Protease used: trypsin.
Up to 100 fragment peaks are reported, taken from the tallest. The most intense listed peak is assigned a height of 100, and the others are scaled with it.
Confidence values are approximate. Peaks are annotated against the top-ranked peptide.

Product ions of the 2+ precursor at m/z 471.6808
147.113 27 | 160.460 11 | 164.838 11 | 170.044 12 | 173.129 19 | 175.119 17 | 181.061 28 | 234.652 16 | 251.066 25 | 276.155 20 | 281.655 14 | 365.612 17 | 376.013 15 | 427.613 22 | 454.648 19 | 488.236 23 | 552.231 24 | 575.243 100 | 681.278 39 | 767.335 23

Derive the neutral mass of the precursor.
941.347 Da, obtained as 2 × (m/z − 1.00728).

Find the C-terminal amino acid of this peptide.
K = lysine.

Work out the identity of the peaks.
147.113 y1; 276.155 y2; 488.236 y4-CH4SO; 552.231 y4; 681.278 y5

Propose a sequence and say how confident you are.
1. NM(ox)EM(ox)EEK: 99%

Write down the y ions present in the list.
y1, y2, y4 and y5.

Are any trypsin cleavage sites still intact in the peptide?
No, none.